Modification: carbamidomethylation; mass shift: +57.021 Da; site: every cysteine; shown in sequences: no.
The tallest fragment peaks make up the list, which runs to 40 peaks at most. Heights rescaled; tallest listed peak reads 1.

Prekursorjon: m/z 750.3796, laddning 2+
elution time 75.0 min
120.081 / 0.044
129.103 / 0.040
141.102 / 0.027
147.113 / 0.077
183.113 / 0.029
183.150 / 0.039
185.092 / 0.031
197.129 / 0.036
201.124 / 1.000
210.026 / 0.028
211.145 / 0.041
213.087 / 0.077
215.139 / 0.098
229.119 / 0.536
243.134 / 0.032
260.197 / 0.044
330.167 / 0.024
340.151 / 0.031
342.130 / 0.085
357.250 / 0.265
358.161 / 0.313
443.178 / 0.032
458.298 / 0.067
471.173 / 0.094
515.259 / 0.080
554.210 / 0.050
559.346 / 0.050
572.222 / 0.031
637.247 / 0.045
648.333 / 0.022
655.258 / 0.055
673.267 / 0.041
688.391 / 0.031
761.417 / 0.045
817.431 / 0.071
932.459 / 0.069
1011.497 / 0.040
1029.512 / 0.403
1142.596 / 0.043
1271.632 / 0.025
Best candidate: DIELPDEETTPLK, 99%
Elemental formula: C65H106N14O26 | Calculated mass: 1498.7403 Da | Intensity explained: 90% | Bonds covered: 11 of 12 | Neutral mass: 1498.745 Da | Order not shown by the fragments: D1-I2
Peak annotations: 147.113 is y(1); 260.197 is y(2); 357.250 is y(3); 458.298 is y(4); 559.346 is y(5); 688.391 is y(6); 817.431 is y(7); 932.459 is y(8); 1029.512 is y(9); 515.259 is y(9)++; 1142.596 is y(10); 1271.632 is y(11); 229.119 is b(2); 358.161 is b(3); 129.103 is y(1)-H2O; 1011.497 is y(9)-H2O; 340.151 is b(3)-H2O; 201.124 is a(2); 330.167 is a(3); 183.150 is int LP-CO; 185.092 is int PD-CO; 211.145 is int LP; 213.087 is int PD; 215.139 is int IE-CO; 243.134 is int IE; 342.130 is int PDE; 471.173 is int PDEE; 572.222 is int PDEET; 673.267 is int PDEETT

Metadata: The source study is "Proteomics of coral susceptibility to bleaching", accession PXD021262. The study asks how coral proteomes relate to susceptibility to thermal bleaching. Colonies of Montipora capitata were split in half; one half was heated to 30°C to induce bleaching while the other stayed at ambient 25°C, and samples were taken before bleaching and at time points through recovery. Recorded for this sample: organism: Montipora capitata; material: coral tissue and skeletal matrix. Proteins were subjected to digestion with trypsin. Mass spectrometer: Q Exactive. Fragmentation method: HCD.